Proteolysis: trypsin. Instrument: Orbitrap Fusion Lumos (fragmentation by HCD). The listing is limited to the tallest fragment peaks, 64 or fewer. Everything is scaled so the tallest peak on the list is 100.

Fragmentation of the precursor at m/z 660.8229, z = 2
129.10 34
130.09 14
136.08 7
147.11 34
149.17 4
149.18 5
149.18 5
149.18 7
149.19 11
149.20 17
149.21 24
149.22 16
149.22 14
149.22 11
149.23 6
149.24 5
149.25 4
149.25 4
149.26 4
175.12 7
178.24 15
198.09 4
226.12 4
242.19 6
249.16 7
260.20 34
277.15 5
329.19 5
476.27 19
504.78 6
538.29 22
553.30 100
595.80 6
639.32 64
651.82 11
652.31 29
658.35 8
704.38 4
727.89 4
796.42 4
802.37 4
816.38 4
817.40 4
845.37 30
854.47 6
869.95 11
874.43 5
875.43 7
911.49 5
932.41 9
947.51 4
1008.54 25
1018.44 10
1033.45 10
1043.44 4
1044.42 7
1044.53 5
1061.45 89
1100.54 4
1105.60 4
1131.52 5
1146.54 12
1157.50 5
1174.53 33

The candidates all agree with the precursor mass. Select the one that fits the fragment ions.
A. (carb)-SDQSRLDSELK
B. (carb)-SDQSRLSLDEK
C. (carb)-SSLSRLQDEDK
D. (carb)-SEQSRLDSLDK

(carb)-SDQSRLDSELK, candidate A.

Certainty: 90%
Marked peaks: [(129.10, "y1-H2O"), (130.09, "y1-NH3"), (147.11, "y1"), (242.19, "y2-H2O"), (260.20, "y2"), (476.27, "y4"), (538.29, "y9^2+"), (595.80, "y10^2+"), (651.82, "precursor-H2O^2+"), (652.31, "precursor-NH3^2+"), (704.38, "y6"), (845.37, "b7"), (932.41, "b8"), (947.51, "y8"), (1033.45, "a9"), (1043.44, "b9-H2O"), (1044.42, "b9-NH3"), (1061.45, "b9"), (1146.54, "a10"), (1157.50, "b10-NH3"), (1174.53, "b10")]